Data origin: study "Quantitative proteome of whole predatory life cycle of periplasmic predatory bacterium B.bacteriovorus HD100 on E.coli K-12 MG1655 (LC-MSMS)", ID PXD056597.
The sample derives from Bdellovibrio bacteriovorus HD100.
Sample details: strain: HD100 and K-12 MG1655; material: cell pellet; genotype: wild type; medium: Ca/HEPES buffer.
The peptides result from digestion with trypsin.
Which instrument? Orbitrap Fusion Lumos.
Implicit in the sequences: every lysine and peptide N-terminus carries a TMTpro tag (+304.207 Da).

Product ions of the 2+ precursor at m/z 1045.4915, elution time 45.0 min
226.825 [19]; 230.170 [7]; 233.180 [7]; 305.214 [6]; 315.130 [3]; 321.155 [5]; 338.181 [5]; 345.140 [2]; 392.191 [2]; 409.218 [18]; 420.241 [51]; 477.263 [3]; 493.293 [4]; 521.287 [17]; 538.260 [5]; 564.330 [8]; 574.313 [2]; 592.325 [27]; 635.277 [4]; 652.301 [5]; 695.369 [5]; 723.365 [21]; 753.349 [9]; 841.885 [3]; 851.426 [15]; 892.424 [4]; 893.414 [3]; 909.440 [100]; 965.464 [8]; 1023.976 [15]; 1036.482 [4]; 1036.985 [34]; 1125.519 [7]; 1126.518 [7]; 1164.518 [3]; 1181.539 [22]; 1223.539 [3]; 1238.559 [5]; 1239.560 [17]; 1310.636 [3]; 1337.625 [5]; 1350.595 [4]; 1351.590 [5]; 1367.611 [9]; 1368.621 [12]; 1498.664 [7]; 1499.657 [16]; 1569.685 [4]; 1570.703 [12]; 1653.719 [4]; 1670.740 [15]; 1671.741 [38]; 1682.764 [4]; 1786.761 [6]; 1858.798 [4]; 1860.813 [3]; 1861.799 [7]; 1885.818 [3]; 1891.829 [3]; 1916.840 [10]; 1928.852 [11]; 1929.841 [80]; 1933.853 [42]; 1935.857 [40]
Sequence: DTAMQNTDGVTNEAYR (very strong)
Modifications: only the fixed ones
Elemental formula: C79[13C]7H137N23[15N]2O33S
Precursor mass error: -1.1 ppm
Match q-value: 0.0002
Protein's organism: Bdellovibrio bacteriovorus
Residues whose order the peaks leave open: T7-D8, Y15-R16
Identified fragments: y2 +YR (338.181), y3 +A (409.218), y4 +E (538.260), y5 +N (652.301), y6 +T (753.349), y8 +GV (909.440), y10 +TD (1125.519), y11 +N (1239.560), y12 +Q (1367.611), y13 +M (1498.664), y14 +A (1569.685), y15 +T (1670.740), b1 +D (420.241), b2 +T (521.287), b3 +A (592.325), b4 +M (723.365), b5 +Q (851.426), b6 +N (965.464), b8 +TD (1181.539), b9 +G (1238.559), b10 +V (1337.625), y2-NH3 (321.155), y3-NH3 (392.191), y5-NH3 (635.277), y12-NH3 (1350.595), y15-NH3 (1653.719), b3-H2O (574.313), b8-NH3 (1164.518), a2 (493.293), a3 (564.330), a4 (695.369), parent-H2O^2 (1036.482), parent-NH3^2 (1036.985), int(NEA) (315.130), int(TNE) (345.140), cleaved tag (305.214), y10 13C (1126.518), y12-NH3 13C (1351.590), y12 13C (1368.621)